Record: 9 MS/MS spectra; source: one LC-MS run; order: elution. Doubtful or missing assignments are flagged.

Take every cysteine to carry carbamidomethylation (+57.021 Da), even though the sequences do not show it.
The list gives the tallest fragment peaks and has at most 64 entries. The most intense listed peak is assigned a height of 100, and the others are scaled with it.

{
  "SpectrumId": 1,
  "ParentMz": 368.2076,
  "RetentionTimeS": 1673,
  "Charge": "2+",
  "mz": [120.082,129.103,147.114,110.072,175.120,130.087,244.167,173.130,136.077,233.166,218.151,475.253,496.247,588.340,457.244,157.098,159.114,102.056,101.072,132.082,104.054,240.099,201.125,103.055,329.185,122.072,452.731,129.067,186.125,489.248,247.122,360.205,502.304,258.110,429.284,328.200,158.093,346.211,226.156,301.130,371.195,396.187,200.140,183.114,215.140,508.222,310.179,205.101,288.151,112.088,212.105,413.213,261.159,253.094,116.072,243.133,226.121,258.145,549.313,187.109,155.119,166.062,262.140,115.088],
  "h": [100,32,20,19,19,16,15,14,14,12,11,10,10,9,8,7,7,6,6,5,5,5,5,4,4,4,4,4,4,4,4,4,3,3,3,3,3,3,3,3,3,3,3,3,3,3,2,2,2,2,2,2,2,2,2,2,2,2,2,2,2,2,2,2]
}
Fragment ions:
104.054 → immonium M
129.103 → y(1)-H2O
130.087 → y(1)-NH3
147.114 → y(1)
159.114 → a(2)
187.109 → b(2)
200.140 → y(2)-H2O
201.125 → y(2)-NH3
218.151 → y(2)
288.151 → y(3)-NH3
549.313 → y(5)
Rank 1: SVIMSAK, likely
Precursor neutral mass: 734.401 Da

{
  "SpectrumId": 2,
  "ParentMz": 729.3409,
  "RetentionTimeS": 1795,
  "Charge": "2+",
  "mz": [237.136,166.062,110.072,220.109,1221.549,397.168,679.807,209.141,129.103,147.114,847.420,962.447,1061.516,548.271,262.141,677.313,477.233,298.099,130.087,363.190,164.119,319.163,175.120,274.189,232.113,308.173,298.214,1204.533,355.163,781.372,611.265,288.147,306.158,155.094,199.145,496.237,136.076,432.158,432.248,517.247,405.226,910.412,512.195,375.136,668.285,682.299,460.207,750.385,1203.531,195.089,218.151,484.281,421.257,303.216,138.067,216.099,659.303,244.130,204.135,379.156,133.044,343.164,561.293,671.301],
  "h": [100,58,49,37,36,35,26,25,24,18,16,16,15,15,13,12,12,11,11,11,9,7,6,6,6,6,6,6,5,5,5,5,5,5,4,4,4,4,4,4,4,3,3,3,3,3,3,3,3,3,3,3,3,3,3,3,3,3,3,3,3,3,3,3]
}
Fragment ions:
110.072 → immonium H
129.103 → y(1)-H2O
130.087 → y(1)-NH3
133.044 → immonium C(cam)
147.114 → y(1)
209.141 → a(2)
216.099 → int(NT)
237.136 → b(2)
244.130 → y(2)-H2O
262.141 → y(2)
298.099 → int(HC)
363.190 → y(3)
375.136 → int(CVD)
379.156 → b(3)-H2O
397.168 → b(3)
432.158 → int(CVDG)
460.207 → y(4)-NH3
477.233 → y(4)
496.237 → b(4)
512.195 → int(HCVD)
548.271 → y(5)
611.265 → b(5)
659.303 → y(6)-H2O
668.285 → b(6)
677.313 → y(6)
679.807 → y(12)^2
781.372 → b(7)
847.420 → y(8)
910.412 → b(8)
962.447 → y(9)
1061.516 → y(10)
1203.531 → y(11)-H2O
1204.533 → y(11)-NH3
1221.549 → y(11)
Rank 1: VHCVDGIEANTDK, near certain
Chemical formula: C59H96N18O23S
Precursor mass error: +3.8 ppm
Protein match: fumarate hydratase (FUM12, A0A1D8PKV4)
Taxon: Candida albicans
Precursor neutral mass: 1456.667 Da

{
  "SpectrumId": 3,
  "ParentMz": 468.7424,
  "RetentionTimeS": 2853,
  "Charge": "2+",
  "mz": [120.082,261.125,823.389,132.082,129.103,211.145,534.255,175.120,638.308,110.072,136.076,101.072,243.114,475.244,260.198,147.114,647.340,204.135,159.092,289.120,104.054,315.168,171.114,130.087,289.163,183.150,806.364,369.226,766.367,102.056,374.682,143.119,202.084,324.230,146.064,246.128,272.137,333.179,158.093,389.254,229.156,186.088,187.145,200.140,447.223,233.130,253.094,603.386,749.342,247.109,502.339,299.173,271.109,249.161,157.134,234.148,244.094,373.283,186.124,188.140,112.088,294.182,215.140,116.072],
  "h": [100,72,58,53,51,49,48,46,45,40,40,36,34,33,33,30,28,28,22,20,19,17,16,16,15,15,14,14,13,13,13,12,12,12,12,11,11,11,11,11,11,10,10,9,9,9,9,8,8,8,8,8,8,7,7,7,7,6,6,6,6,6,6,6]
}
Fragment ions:
101.072 → immonium Q
112.088 → immonium R-NH3
136.076 → immonium Y
143.119 → a(2)
158.093 → y(1)-NH3
159.092 → immonium W
171.114 → b(2)
175.120 → y(1)
272.137 → y(2)-NH3
289.163 → y(2)
299.173 → b(3)
475.244 → y(3)
638.308 → y(4)
749.342 → y(5)-NH3
766.367 → y(5)
806.364 → y(6)-NH3
823.389 → y(6)
Rank 1: LGQYWNR, near certain
Chemical formula: C43H61N13O11
Precursor mass error: +9.5 ppm
Protein match: Kynurenine 3-monooxygenase (BNA4, Q5A7M3)
Taxon: Candida albicans
Precursor neutral mass: 935.470 Da

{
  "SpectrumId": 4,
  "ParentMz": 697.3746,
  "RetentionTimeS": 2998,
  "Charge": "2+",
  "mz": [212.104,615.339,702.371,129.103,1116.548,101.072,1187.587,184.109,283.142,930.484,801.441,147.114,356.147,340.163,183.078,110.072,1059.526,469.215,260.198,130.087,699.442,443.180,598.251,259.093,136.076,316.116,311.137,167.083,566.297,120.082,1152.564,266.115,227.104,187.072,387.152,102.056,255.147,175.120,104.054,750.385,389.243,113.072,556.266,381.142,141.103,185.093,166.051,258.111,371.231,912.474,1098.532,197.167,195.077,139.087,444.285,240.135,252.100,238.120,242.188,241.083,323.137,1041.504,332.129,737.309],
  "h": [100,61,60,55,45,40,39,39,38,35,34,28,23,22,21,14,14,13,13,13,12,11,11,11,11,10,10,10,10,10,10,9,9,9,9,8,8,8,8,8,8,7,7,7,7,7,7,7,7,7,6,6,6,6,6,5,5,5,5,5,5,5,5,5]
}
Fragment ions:
101.072 → immonium Q
102.056 → immonium E
120.082 → immonium F
129.103 → y(1)-H2O
130.087 → y(1)-NH3
147.114 → y(1)
242.188 → b(2)
566.297 → y(5)
1152.564 → y(10)
Rank 1: KLTEDQISQGFK, very likely
Chemical formula: C61H100N16O21
Precursor mass error: +7.0 ppm
Protein match: Meiotic sister chromatid recombination protein 1 (CAALFM_CR09140CA, A0A1D8PTW2)
Taxon: Candida albicans
Precursor neutral mass: 1392.735 Da

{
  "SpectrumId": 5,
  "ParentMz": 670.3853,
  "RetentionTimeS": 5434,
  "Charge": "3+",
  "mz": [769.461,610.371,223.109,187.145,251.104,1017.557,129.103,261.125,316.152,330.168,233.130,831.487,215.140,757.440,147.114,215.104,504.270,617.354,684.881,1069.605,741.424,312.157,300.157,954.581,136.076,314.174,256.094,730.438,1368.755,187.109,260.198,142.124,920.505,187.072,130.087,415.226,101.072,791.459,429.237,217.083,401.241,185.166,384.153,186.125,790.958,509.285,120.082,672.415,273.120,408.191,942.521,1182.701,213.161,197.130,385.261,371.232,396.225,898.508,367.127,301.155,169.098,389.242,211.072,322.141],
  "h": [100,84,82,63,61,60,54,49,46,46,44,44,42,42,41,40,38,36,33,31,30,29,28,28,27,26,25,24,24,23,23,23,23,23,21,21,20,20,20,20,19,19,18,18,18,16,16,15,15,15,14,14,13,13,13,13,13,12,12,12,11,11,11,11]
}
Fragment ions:
101.072 → immonium Q
129.103 → y(1)-H2O
130.087 → y(1)-NH3
147.114 → y(1)
187.145 → a(2)
197.130 → b(2)-H2O
215.140 → b(2)
300.157 → int(LGE)
301.155 → int(DGK)
312.157 → b(3)-H2O
314.174 → int(DVV)
316.152 → int(TDV)
330.168 → b(3)
396.225 → int(PGLQ)
401.241 → a(4)
429.237 → b(4)
684.881 → y(13)^2
741.424 → y(14)^2
769.461 → y(7)
790.958 → y(15)^2
791.459 → y(15)^2+i
831.487 → y(16)-H2O^2
954.581 → y(9)
1069.605 → y(10)
1182.701 → y(11)
1368.755 → y(13)
Rank 1: ITDVVLGEIDGKPGLQQVK, near certain
Chemical formula: C89H153N23O29
Precursor mass error: +6.8 ppm
Protein match: Mitochondrial 37S ribosomal protein PET123 (CAALFM_C600550WA, Q59NG6)
Taxon: Candida albicans
Precursor neutral mass: 2008.134 Da

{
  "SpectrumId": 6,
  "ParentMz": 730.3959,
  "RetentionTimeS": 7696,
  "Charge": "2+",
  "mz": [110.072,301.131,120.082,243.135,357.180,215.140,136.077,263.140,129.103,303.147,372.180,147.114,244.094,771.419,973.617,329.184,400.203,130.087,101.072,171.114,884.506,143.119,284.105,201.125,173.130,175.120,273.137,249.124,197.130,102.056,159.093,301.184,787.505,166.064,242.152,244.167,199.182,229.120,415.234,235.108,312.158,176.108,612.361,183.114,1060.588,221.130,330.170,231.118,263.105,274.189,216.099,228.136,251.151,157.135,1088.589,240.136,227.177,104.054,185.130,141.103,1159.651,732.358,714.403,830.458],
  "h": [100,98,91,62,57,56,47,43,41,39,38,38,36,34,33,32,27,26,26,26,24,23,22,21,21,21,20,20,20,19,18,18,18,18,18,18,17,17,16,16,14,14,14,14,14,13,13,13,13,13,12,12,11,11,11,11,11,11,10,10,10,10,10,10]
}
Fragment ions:
120.082 → immonium F
129.103 → y(1)-H2O
130.087 → y(1)-NH3
143.119 → a(2)
147.114 → y(1)
159.093 → immonium W
171.114 → b(2)
228.136 → b(3)
244.167 → y(2)
714.403 → y(6)
771.419 → y(7)
884.506 → y(8)
1088.589 → y(10)
Rank 1: IGGGSGFLGLNWGPK, near certain
Chemical formula: C68H102N18O18
Precursor mass error: +10.5 ppm
Protein match: Mitochondrial import inner membrane translocase subunit TIM21 (TIM21, Q59VW7)
Taxon: Candida albicans
Precursor neutral mass: 1458.777 Da

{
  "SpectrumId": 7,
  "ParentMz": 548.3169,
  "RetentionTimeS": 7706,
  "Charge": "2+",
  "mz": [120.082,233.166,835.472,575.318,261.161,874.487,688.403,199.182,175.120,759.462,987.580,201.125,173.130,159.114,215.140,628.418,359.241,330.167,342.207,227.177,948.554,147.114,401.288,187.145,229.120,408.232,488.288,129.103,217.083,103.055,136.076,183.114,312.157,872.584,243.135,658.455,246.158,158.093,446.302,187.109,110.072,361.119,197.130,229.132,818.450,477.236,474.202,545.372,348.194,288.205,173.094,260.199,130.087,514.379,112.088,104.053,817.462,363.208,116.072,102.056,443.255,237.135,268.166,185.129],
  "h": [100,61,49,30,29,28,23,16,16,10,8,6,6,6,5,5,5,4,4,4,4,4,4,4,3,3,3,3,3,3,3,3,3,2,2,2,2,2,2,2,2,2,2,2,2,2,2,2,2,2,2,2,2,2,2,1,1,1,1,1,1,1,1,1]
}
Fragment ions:
102.056 → immonium E
112.088 → immonium R-NH3
120.082 → immonium F
158.093 → y(1)-NH3
173.130 → int(LS-CO)
175.120 → y(1)
183.114 → int(LS-H2O)
185.129 → int(IA)
201.125 → int(LS)
215.140 → int(EI-CO)
217.083 → int(SE)
229.132 → y(2)-NH3
233.166 → a(2)
243.135 → int(EI)
246.158 → y(2)
261.161 → b(2)
312.157 → int(LSE-H2O)
330.167 → int(LSE)
348.194 → int(FLS)
359.241 → y(3)
408.232 → b(3)
443.255 → int(LSEI)
477.236 → int(FLSE)
488.288 → y(4)
575.318 → y(5)
688.403 → y(6)
817.462 → y(7)-H2O
818.450 → y(7)-NH3
835.472 → y(7)
948.554 → y(8)
Rank 1: FLFLSEIAR, near certain
Chemical formula: C53H82N12O13
Precursor mass error: +6.2 ppm
Protein match: 4Fe-4S ferredoxin-type domain-containing protein (CAALFM_C109020WA, A0A1D8PEH4)
Taxon: Candida albicans
Precursor neutral mass: 1094.619 Da

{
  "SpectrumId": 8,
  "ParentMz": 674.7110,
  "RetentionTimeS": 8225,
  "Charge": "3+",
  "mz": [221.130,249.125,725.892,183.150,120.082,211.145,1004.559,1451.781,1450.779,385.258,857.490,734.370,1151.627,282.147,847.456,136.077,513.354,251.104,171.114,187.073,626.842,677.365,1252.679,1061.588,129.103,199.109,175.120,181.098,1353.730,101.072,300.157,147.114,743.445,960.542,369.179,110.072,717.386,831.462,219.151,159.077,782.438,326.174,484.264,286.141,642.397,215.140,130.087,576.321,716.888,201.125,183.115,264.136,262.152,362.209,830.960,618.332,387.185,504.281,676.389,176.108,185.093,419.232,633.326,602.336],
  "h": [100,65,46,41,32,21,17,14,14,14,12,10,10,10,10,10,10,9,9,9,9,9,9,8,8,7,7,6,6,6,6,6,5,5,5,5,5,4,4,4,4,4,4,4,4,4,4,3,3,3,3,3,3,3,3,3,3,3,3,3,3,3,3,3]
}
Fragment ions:
120.082 → immonium F
171.114 → int(PT-CO)
175.120 → y(1)
181.098 → int(PT-H2O)
183.150 → int(IP-CO)
199.109 → int(PT)
211.145 → int(IP)
221.130 → a(2)
249.125 → b(2)
282.147 → int(PTT-H2O)
300.157 → int(PTT)
362.209 → b(3)
385.258 → y(3)
513.354 → y(4)
576.321 → y(9)^2
618.332 → y(10)-NH3^2
626.842 → y(10)^2
642.397 → y(5)
677.365 → y(11)^2
716.888 → y(12)-H2O^2
717.386 → y(12)-NH3^2
725.892 → y(12)^2
743.445 → y(6)
782.438 → y(13)^2
830.960 → y(14)^2
831.462 → y(14)^2+i
857.490 → y(7)
1004.559 → y(8)
1151.627 → y(9)
1252.679 → y(10)
1353.730 → y(11)
1450.779 → y(12)
1451.781 → y(12)+i
Rank 1: TFIPLPTTFFNTEKPIR, near certain
Chemical formula: C97H148N22O25
Precursor mass error: +6.2 ppm
Protein match: Large ribosomal subunit protein uL4m (YML6, A0A1D8PQQ9)
Taxon: Candida albicans
Precursor neutral mass: 2021.111 Da

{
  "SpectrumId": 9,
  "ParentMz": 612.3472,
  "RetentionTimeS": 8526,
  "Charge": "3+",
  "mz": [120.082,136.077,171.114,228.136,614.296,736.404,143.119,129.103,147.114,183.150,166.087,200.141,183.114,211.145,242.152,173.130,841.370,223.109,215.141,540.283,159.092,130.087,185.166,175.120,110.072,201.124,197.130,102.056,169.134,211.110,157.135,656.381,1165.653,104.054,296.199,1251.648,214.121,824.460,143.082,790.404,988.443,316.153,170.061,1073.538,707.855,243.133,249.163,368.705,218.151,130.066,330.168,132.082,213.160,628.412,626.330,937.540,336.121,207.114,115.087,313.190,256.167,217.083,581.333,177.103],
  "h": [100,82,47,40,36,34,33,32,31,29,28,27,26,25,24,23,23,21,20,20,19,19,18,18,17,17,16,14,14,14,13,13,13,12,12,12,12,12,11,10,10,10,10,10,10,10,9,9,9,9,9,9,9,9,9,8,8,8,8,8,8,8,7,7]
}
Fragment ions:
102.056 → immonium E
120.082 → immonium F
129.103 → y(1)-H2O
130.087 → y(1)-NH3
147.114 → y(1)
200.141 → a(2)
211.110 → b(2)-NH3
228.136 → b(2)
316.153 → int(SID)
330.168 → int(IES)
581.333 → y(5)
824.460 → y(7)
937.540 → y(8)
1165.653 → y(10)
Rank 1: LNIESIDLLDKFSSLK, very likely
Chemical formula: C83H139N19O27
Precursor mass error: +6.0 ppm
Protein match: Uncharacterized protein (CAALFM_C403320WA, A0A1D8PLS7)
Taxon: Candida albicans
Precursor neutral mass: 1834.020 Da

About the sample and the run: The sample material stems from Candida albicans. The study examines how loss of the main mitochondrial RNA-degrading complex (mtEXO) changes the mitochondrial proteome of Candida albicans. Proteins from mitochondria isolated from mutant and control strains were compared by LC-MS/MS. Sample conditions: material: isolated mitochondria; extract: FASP trypsin digest. Peptides were generated by digestion with trypsin. Recorded with HCD fragmentation (instrument: LTQ Orbitrap Elite).